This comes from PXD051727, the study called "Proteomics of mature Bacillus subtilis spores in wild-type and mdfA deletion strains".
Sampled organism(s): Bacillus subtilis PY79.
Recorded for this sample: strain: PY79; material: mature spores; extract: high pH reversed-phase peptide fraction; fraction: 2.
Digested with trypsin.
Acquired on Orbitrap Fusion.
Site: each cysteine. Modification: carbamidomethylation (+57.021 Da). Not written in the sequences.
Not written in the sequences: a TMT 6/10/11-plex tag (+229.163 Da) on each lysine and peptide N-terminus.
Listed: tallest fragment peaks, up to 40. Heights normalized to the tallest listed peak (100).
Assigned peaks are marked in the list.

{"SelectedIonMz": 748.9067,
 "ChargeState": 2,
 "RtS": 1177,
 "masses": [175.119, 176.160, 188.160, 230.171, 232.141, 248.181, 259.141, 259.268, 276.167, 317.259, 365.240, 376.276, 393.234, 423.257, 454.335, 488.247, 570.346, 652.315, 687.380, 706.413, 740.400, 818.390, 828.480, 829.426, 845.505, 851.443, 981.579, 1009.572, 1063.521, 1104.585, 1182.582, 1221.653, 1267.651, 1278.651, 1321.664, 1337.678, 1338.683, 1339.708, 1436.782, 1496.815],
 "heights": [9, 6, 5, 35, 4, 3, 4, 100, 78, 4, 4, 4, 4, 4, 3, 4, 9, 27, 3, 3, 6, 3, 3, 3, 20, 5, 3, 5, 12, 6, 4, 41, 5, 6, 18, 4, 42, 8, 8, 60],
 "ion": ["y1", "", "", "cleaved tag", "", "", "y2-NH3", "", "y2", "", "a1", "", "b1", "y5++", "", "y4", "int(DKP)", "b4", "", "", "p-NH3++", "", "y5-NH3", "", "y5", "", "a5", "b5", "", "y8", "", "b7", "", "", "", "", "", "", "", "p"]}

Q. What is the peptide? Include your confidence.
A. YGSDKPDTR
Match probability: 0.99

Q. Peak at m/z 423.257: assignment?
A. m/z: 423.257 | Ion: y5++ | Description: the last 5 residues (KPDTR), charge 2+

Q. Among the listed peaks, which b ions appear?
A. b1, b4, b5 and b7.

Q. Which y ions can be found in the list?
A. y1, y2, y4, y5 and y8.